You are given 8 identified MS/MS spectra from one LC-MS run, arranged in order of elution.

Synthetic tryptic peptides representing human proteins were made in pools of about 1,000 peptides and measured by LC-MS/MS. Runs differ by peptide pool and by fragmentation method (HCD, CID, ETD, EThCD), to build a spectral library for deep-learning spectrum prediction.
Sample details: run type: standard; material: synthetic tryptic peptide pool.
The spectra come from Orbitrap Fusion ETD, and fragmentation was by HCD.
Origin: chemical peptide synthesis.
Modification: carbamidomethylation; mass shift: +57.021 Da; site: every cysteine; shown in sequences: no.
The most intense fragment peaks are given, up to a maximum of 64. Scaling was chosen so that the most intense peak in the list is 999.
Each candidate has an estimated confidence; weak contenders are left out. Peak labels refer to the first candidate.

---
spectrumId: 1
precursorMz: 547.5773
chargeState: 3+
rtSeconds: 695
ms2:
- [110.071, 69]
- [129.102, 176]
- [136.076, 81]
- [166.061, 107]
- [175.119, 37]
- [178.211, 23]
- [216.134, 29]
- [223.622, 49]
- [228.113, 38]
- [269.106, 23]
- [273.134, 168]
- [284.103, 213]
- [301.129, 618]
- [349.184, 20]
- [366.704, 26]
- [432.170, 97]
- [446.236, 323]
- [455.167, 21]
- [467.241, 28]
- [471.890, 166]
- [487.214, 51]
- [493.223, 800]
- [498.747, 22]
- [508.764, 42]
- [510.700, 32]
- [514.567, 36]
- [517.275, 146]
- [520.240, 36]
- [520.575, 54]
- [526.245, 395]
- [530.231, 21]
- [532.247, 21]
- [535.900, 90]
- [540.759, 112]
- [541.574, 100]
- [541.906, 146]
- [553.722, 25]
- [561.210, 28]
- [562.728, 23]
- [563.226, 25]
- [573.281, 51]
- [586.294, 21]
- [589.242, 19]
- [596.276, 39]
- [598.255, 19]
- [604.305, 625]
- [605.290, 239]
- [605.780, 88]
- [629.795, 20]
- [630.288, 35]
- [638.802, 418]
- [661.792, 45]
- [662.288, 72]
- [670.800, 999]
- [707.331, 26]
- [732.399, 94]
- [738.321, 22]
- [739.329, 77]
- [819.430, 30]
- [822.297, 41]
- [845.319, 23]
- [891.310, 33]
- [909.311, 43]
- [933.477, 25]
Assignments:
| m/z | ion |
|---|---|
| 175.119 | y1 |
| 349.184 | y3 |
| 446.236 | y4 |
| 223.622 | y4²⁺ |
| 517.275 | y5 |
| 604.305 | y6 |
| 732.399 | y7 |
| 366.704 | y7²⁺ |
| 819.430 | y8 |
| 933.477 | y9 |
| 467.241 | y9²⁺ |
| 540.759 | y10²⁺ |
| 670.800 | y12²⁺ |
| 739.329 | y13²⁺ |
| 493.223 | y13³⁺ |
| 301.129 | b2 |
| 432.170 | b3 |
| 561.210 | b4 |
| 822.297 | b6 |
| 455.167 | b7²⁺ |
| 562.728 | b9²⁺ |
| 586.294 | y6-H2O |
| 508.764 | y10-CH4SO²⁺ |
| 532.247 | y10-NH3²⁺ |
| 596.276 | y11-H2O²⁺ |
| 638.802 | y12-CH4SO²⁺ |
| 661.792 | y12-H2O²⁺ |
| 662.288 | y12-NH3²⁺ |
| 707.331 | y13-CH4SO²⁺ |
| 845.319 | b7-CH4SO |
| 891.310 | b7-H2O |
| 510.700 | b8-NH3²⁺ |
| 553.722 | b9-H2O²⁺ |
| 589.242 | b10-H2O²⁺ |
| 273.134 | a2 |
| 526.245 | p-CH4SO³⁺ |
| 541.574 | p-H2O³⁺ |
| 541.906 | p-NH3³⁺ |
| 216.134 | int(SK) |
| 269.106 | int(HM) |
| 110.071 | imm H |
| 136.076 | imm Y |
| 563.226 | b9²⁺ iso1 |
Sequence: YHMEM[+15.9949]NSKSAPSSR
Assignment confidence: 0.99
Matched intensity: 80% | Measured neutral mass: 1639.710 Da

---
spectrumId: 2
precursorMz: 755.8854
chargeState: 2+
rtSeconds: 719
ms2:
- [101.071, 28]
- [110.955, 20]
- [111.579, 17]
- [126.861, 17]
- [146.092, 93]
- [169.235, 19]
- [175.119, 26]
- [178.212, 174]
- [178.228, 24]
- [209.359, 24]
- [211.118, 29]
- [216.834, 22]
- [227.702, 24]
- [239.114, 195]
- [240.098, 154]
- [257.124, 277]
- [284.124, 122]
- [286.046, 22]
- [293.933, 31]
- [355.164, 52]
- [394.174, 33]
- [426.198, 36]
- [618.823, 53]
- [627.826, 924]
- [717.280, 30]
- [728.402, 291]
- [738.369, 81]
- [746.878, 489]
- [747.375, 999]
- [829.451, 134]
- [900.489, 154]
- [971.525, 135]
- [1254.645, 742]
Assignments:
| m/z | ion |
|---|---|
| 175.119 | y1 |
| 728.402 | y6 |
| 829.451 | y7 |
| 900.489 | y8 |
| 971.525 | y9 |
| 1254.645 | y12 |
| 627.826 | y12²⁺ |
| 257.124 | b2 |
| 618.823 | y12-H2O²⁺ |
| 239.114 | b2-H2O |
| 240.098 | b2-NH3 |
| 394.174 | b4-NH3 |
| 101.071 | a1 |
| 746.878 | p-H2O²⁺ |
| 747.375 | p-NH3²⁺ |
| 284.124 | int(PGE) |
| 355.164 | int(PGEA) |
| 426.198 | int(PGEAA) |
Sequence: QQPGEAATPQAKER
Assignment confidence: 0.90
Matched intensity: 89% | Measured neutral mass: 1509.756 Da

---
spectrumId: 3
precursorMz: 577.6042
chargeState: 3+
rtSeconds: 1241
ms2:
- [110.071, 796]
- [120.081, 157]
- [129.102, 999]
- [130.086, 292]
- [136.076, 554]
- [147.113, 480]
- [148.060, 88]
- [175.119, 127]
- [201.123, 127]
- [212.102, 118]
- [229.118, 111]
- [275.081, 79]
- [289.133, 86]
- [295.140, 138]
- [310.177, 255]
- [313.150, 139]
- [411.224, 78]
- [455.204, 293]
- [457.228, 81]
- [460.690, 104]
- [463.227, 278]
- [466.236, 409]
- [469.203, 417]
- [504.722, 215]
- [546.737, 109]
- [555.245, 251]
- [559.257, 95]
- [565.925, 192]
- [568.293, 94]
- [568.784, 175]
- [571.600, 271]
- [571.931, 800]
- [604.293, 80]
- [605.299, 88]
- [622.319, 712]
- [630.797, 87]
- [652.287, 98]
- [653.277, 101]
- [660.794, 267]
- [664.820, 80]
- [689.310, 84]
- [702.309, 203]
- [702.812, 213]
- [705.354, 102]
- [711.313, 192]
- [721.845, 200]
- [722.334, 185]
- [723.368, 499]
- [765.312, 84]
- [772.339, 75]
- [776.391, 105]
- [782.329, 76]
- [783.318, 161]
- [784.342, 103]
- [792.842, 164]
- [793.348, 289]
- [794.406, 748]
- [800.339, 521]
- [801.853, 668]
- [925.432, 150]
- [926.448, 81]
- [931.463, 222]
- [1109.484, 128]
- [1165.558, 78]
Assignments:
| m/z | ion |
|---|---|
| 147.113 | y1 |
| 310.177 | y2 |
| 411.224 | y3 |
| 622.319 | y5 |
| 723.368 | y6 |
| 794.406 | y7 |
| 931.463 | y8 |
| 466.236 | y8²⁺ |
| 1165.558 | y10 |
| 664.820 | y11²⁺ |
| 721.845 | y12²⁺ |
| 801.853 | y13²⁺ |
| 289.133 | b2 |
| 653.277 | b5 |
| 800.339 | b6 |
| 469.203 | b7²⁺ |
| 504.722 | b8²⁺ |
| 1109.484 | b9 |
| 555.245 | b9²⁺ |
| 660.794 | b11²⁺ |
| 711.313 | b12²⁺ |
| 792.842 | b13²⁺ |
| 129.102 | y1-H2O |
| 130.086 | y1-NH3 |
| 605.299 | y5-NH3 |
| 705.354 | y6-H2O |
| 776.391 | y7-H2O |
| 457.228 | y8-H2O²⁺ |
| 793.348 | y13-NH3²⁺ |
| 782.329 | b6-H2O |
| 783.318 | b6-NH3 |
| 460.690 | b7-NH3²⁺ |
| 546.737 | b9-NH3²⁺ |
| 702.309 | b12-H2O²⁺ |
| 784.342 | b13-NH3²⁺ |
| 772.339 | a6 |
| 571.600 | p-H2O³⁺ |
| 571.931 | p-NH3³⁺ |
| 212.102 | int(PN) |
| 275.081 | int(CN) |
| 295.140 | int(TPN-H2O) |
| 313.150 | int(TPN) |
| 110.071 | imm H |
| 120.081 | imm F |
| 136.076 | imm Y |
| 702.812 | b12-H2O²⁺ iso1 |
Sequence: KCNYSFHATPNTYK
Assignment confidence: 0.99
Matched intensity: 84% | Measured neutral mass: 1729.791 Da

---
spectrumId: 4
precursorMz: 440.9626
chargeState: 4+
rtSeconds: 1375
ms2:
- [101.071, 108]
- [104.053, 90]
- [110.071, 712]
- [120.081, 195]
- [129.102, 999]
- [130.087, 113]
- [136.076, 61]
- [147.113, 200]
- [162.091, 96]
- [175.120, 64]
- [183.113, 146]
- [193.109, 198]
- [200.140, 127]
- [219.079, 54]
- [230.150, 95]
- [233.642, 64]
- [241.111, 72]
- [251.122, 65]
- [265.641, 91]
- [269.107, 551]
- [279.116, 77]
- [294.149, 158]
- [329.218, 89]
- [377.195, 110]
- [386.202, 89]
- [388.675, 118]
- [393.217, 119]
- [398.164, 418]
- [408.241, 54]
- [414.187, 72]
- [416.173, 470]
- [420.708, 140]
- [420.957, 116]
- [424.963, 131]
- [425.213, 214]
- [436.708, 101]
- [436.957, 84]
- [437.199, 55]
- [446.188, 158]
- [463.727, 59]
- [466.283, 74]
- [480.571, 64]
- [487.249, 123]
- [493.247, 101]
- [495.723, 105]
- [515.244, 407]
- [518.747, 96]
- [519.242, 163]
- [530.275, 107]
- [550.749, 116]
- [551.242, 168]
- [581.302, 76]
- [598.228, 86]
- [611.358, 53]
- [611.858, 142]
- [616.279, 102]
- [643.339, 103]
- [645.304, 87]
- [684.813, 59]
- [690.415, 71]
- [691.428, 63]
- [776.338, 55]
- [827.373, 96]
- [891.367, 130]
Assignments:
| m/z | ion |
|---|---|
| 147.113 | y1 |
| 294.149 | y2 |
| 393.217 | y3 |
| 530.275 | y4 |
| 265.641 | y4²⁺ |
| 645.304 | y5 |
| 776.338 | y6 |
| 388.675 | y6²⁺ |
| 891.367 | y7 |
| 446.188 | y7²⁺ |
| 495.723 | y8²⁺ |
| 269.107 | b2 |
| 416.173 | b3 |
| 515.244 | b4 |
| 643.339 | b5 |
| 386.202 | b6²⁺ |
| 493.247 | b8²⁺ |
| 616.279 | b10²⁺ |
| 684.813 | b11²⁺ |
| 129.102 | y1-H2O |
| 130.087 | y1-NH3 |
| 230.150 | y2-CH4SO |
| 329.218 | y3-CH4SO |
| 466.283 | y4-CH4SO |
| 233.642 | y4-CH4SO²⁺ |
| 581.302 | y5-CH4SO |
| 827.373 | y7-CH4SO |
| 414.187 | y7-CH4SO²⁺ |
| 463.727 | y8-CH4SO²⁺ |
| 550.749 | y9-H2O²⁺ |
| 551.242 | y9-NH3²⁺ |
| 398.164 | b3-H2O |
| 377.195 | b6-H2O²⁺ |
| 241.111 | a2 |
| 487.249 | a4 |
| 424.963 | p-CH4SO⁴⁺ |
| 436.708 | p-NH3⁴⁺ |
| 251.122 | int(MF-CO) |
| 279.116 | int(MF) |
| 101.071 | imm Q |
| 104.053 | imm M |
| 110.071 | imm H |
| 120.081 | imm F |
| 425.213 | p-CH4SO⁴⁺ iso1 |
| 436.957 | p-NH3⁴⁺ iso1 |
Sequence: HMFVKQVDMDHVM[+15.9949]K
Assignment confidence: 0.99
Matched intensity: 81% | Measured neutral mass: 1759.821 Da

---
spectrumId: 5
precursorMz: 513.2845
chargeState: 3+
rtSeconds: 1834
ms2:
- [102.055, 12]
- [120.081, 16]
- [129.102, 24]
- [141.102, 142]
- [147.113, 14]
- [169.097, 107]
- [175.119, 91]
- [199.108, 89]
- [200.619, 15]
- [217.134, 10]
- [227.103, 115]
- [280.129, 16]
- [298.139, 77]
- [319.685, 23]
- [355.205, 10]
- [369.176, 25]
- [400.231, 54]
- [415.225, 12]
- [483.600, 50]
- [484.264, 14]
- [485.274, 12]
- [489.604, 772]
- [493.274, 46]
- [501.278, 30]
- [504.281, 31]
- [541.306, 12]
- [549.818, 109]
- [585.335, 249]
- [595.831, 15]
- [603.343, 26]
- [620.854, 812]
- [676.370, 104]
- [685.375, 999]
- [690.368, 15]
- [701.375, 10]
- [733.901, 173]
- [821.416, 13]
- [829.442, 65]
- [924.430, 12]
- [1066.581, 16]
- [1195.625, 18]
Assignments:
| m/z | ion |
|---|---|
| 175.119 | y1 |
| 504.281 | y4 |
| 603.343 | y5 |
| 829.442 | y7 |
| 415.225 | y7²⁺ |
| 493.274 | y8²⁺ |
| 549.818 | y9²⁺ |
| 585.335 | y10²⁺ |
| 620.854 | y11²⁺ |
| 685.375 | y12²⁺ |
| 733.901 | y13²⁺ |
| 489.604 | y13³⁺ |
| 169.097 | b2 |
| 298.139 | b3 |
| 369.176 | b4 |
| 355.205 | b7²⁺ |
| 541.306 | y9-NH3²⁺ |
| 676.370 | y12-H2O²⁺ |
| 280.129 | b3-H2O |
| 141.102 | a2 |
| 199.108 | int(PE-CO) |
| 227.103 | int(PE) |
| 102.055 | imm E |
Sequence: APEAALRPEVSLER
Assignment confidence: 0.99
Matched intensity: 92% | Measured neutral mass: 1536.832 Da

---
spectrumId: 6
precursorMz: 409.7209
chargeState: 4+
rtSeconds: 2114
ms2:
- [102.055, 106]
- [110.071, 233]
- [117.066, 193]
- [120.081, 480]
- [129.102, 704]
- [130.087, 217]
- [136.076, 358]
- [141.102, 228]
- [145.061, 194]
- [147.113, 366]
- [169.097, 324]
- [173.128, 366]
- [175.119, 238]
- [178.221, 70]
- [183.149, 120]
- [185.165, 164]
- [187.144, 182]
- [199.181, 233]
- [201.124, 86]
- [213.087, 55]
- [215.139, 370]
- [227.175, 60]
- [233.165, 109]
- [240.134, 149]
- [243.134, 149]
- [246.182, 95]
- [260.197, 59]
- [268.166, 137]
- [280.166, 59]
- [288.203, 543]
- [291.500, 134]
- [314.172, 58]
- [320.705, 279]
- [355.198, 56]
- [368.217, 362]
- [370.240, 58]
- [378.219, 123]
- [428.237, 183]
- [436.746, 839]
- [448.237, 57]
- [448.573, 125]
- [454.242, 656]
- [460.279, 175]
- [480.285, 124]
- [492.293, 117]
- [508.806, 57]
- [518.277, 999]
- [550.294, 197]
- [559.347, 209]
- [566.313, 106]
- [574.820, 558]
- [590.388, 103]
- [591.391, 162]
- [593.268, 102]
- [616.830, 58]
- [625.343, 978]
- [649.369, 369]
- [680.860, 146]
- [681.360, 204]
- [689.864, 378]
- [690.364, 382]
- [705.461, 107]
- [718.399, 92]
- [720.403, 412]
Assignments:
| m/z | ion |
|---|---|
| 175.119 | y1 |
| 492.293 | y4 |
| 368.217 | y6²⁺ |
| 436.746 | y7²⁺ |
| 291.500 | y7³⁺ |
| 518.277 | y8²⁺ |
| 574.820 | y9²⁺ |
| 625.343 | y10²⁺ |
| 689.864 | y11²⁺ |
| 145.061 | b2 |
| 718.399 | y6-NH3 |
| 428.237 | y7-NH3²⁺ |
| 616.830 | y10-NH3²⁺ |
| 680.860 | y11-H2O²⁺ |
| 240.134 | b3-H2O |
| 117.066 | a2 |
| 173.128 | int(SL-CO) |
| 187.144 | int(TL-CO) |
| 201.124 | int(SL) |
| 215.139 | int(TL) |
| 243.134 | int(LE) |
| 102.055 | imm E |
| 110.071 | imm H |
| 120.081 | imm F |
| 136.076 | imm Y |
| 681.360 | y11-H2O²⁺ iso1 |
| 690.364 | y11²⁺ iso1 |
Sequence: GSLETLYHSRFLGR
Assignment confidence: 0.99
Matched intensity: 55% | Measured neutral mass: 1634.854 Da

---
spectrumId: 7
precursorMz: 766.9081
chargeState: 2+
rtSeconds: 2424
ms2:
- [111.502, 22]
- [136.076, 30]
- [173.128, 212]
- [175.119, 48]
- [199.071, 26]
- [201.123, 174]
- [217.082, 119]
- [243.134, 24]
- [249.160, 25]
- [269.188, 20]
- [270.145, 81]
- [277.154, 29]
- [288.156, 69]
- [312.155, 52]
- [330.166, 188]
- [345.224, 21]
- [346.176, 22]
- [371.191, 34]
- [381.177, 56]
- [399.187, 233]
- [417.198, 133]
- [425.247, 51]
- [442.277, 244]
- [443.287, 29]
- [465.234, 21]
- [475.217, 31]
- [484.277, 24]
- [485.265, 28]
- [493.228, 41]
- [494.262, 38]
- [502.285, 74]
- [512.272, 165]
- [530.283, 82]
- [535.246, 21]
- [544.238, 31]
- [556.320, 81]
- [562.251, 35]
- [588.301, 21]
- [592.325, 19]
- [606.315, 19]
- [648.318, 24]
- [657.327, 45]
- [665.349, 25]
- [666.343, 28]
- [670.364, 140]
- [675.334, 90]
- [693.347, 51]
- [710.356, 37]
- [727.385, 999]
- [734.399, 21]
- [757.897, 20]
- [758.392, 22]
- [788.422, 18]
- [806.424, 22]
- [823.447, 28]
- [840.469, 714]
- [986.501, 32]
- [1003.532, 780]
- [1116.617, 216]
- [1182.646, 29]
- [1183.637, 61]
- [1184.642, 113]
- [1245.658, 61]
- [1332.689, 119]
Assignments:
| m/z | ion |
|---|---|
| 175.119 | y1 |
| 345.224 | y3 |
| 442.277 | y4 |
| 556.320 | y5 |
| 670.364 | y6 |
| 727.385 | y7 |
| 840.469 | y8 |
| 1003.532 | y9 |
| 1116.617 | y10 |
| 1332.689 | y12 |
| 201.123 | b2 |
| 288.156 | b3 |
| 417.198 | b4 |
| 530.283 | b5 |
| 693.347 | b6 |
| 806.424 | b7 |
| 425.247 | y4-NH3 |
| 710.356 | y7-NH3 |
| 823.447 | y8-NH3 |
| 986.501 | y9-NH3 |
| 270.145 | b3-H2O |
| 399.187 | b4-H2O |
| 512.272 | b5-H2O |
| 675.334 | b6-H2O |
| 788.422 | b7-H2O |
| 173.128 | a2 |
| 502.285 | a5 |
| 665.349 | a6 |
| 757.897 | p-H2O²⁺ |
| 758.392 | p-NH3²⁺ |
| 199.071 | int(SE-H2O) |
| 217.082 | int(SE) |
| 243.134 | int(EL) |
| 249.160 | int(LY-CO) |
| 277.154 | int(LY) |
| 312.155 | int(LSE-H2O) |
| 330.166 | int(LSE) |
| 493.228 | int(SELY) |
| 136.076 | imm Y |
| 443.287 | y4 iso1 |
Sequence: SLSELYLGNNPGLR
Assignment confidence: 0.99
Matched intensity: 87% | Measured neutral mass: 1531.802 Da

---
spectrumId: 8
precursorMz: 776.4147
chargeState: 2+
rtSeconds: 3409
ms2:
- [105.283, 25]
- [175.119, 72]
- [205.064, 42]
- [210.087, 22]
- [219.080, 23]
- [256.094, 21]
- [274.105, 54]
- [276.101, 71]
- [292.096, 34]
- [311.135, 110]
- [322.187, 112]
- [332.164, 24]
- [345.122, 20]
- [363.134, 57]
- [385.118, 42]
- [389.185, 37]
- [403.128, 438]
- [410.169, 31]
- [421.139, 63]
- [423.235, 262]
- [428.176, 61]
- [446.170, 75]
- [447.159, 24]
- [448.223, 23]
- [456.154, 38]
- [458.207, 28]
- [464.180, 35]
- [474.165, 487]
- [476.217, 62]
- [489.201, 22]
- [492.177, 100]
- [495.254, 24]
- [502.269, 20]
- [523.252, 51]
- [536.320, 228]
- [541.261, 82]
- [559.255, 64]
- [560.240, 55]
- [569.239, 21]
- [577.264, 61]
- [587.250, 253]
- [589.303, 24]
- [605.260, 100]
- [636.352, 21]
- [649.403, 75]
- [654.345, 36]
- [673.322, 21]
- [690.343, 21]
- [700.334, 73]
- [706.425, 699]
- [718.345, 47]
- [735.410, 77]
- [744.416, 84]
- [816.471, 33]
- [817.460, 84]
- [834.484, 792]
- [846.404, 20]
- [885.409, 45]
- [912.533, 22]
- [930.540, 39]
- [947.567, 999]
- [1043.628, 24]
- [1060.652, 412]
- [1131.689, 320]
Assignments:
| m/z | ion |
|---|---|
| 175.119 | y1 |
| 322.187 | y2 |
| 423.235 | y3 |
| 536.320 | y4 |
| 649.403 | y5 |
| 706.425 | y6 |
| 834.484 | y7 |
| 947.567 | y8 |
| 1060.652 | y9 |
| 1131.689 | y10 |
| 274.105 | b3 |
| 421.139 | b4 |
| 492.177 | b5 |
| 605.260 | b6 |
| 718.345 | b7 |
| 846.404 | b8 |
| 816.471 | y7-H2O |
| 817.460 | y7-NH3 |
| 930.540 | y8-NH3 |
| 1043.628 | y9-NH3 |
| 256.094 | b3-H2O |
| 403.128 | b4-H2O |
| 428.176 | b5-CH4SO |
| 474.165 | b5-H2O |
| 541.261 | b6-CH4SO |
| 587.250 | b6-H2O |
| 654.345 | b7-CH4SO |
| 700.334 | b7-H2O |
| 885.409 | b9-H2O |
| 464.180 | a5 |
| 577.264 | a6 |
| 690.343 | a7 |
| 744.416 | p-CH4SO²⁺ |
| 205.064 | int(GM[+15.9949]) |
| 219.080 | int(M[+15.9949]A) |
| 276.101 | int(GM[+15.9949]A) |
| 292.096 | int(SGM[+15.9949]) |
| 332.164 | int(M[+15.9949]AL) |
| 363.134 | int(SGM[+15.9949]A) |
| 389.185 | int(GM[+15.9949]AL) |
Sequence: ESGM[+15.9949]ALLQGLLTFR
Assignment confidence: 0.99
Matched intensity: 88% | Measured neutral mass: 1550.815 Da